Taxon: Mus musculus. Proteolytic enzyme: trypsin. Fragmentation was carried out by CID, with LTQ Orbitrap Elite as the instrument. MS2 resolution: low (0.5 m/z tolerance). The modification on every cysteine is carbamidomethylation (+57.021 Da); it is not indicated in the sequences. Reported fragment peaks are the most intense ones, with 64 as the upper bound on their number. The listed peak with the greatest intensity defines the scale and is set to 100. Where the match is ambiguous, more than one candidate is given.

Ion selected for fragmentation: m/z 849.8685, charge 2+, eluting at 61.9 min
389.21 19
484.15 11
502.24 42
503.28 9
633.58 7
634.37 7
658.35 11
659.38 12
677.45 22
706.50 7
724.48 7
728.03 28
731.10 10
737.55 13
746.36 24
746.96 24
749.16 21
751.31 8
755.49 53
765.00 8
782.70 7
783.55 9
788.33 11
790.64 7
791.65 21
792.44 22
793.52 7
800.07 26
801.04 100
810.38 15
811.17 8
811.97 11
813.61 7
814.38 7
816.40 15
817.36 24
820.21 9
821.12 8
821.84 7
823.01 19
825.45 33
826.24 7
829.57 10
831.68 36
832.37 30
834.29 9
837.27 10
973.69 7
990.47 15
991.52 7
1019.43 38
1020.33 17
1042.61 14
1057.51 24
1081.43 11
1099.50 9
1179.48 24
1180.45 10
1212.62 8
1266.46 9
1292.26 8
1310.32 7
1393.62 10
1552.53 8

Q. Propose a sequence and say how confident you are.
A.
1. EDTSSCS(+79.97)PPGVLLEK, 95%

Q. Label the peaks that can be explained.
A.
ion	m/z
y3	389.21
y4	502.24
y6	658.35
y7	755.49
y9	1019.43
y10	1179.48
y11	1266.46
y12(2+)	677.45
y13(2+)	728.03
b12	1310.32
b14	1552.53
y10-98	1081.43
b7-98	749.16
b11-98	1099.50
b12-98	1212.62
precursor-98(2+)	801.04
y4+i	503.28
y9+i	1020.33
y10+i	1180.45